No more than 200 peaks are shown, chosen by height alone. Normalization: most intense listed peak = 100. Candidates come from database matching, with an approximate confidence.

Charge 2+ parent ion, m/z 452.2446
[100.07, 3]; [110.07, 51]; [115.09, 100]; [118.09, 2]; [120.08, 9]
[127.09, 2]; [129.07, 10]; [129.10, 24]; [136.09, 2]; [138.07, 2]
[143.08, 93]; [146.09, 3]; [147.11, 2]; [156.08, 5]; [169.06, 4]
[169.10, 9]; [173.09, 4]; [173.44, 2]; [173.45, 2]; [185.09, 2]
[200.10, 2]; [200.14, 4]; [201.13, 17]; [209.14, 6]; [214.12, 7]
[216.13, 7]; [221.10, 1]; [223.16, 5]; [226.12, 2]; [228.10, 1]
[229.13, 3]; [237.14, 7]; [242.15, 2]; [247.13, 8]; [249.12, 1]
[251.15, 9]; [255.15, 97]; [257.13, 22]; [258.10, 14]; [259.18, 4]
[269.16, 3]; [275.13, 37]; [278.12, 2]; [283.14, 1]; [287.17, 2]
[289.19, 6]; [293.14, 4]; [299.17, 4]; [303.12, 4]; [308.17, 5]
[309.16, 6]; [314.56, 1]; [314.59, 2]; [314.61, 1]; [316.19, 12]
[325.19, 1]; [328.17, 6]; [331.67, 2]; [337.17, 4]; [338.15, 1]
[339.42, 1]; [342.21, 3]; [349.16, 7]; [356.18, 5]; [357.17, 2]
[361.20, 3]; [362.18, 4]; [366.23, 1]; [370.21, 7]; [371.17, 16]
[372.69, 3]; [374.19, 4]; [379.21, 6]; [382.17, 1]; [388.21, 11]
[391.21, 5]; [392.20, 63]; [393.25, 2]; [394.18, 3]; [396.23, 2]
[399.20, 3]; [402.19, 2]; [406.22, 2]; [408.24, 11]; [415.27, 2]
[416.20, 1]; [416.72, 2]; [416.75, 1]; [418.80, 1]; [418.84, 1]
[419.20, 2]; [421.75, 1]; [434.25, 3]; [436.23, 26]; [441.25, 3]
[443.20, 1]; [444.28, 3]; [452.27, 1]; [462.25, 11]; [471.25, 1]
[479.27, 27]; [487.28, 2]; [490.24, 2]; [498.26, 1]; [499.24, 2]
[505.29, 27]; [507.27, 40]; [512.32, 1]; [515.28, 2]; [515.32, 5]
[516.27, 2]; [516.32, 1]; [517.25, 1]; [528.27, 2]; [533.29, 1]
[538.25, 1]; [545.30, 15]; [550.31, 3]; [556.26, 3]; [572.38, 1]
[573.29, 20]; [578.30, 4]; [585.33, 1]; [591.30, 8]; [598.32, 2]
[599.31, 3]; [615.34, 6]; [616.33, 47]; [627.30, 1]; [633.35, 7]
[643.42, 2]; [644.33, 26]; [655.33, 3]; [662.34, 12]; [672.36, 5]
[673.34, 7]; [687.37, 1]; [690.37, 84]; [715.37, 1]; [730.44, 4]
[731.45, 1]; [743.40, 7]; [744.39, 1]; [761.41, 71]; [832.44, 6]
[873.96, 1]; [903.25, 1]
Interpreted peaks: 100.07 y1-H2O+ | 110.07 H immonium | 115.09 a2+ | 118.09 y1+ | 129.07 internal AG | 143.08 b2+ | 200.10 internal AAG | 214.12 b3+ | 223.16 internal IH-CO | 237.14 y2-H2O+ | 242.15 internal QI | 247.13 internal HH-CO | 251.15 internal IH | 255.15 y2+ | 257.13 internal AGQ | 275.13 internal HH | 299.17 internal GQI | 337.17 y6-NH3++ | 370.21 internal AGQI | 372.69 y7-NH3++ | 374.19 y3-H2O+ | 379.21 internal QIH | 382.17 b5-NH3+ | 388.21 internal IHH | 392.20 y3+ | 399.20 b5+ | 416.72 y8++ | 436.23 internal GQIH | 487.28 y4-H2O+ | 505.29 y4+ | 516.27 internal QIHH | 633.35 y5+ | 673.34 y6-NH3+ | 690.37 y6+ | 761.41 y7+ | 832.44 y8+
Possible identities:
#1 AAAGQIHHV: 0.99
Modified residues: none | Chemical formula: C39H62N14O11 | Error: +2.7 ppm | Share of listed intensity explained: 59% | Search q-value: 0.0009 | Protein: Serine palmitoyltransferase 2 (SPTLC2, O15270) | Position in protein: 40-48 | Order not fixed by the main ion series: none

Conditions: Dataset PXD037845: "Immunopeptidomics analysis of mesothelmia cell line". Sampled organism(s): Homo sapiens. Digestion: none; peptides measured without protease treatment. Acquisition was done on Orbitrap Fusion.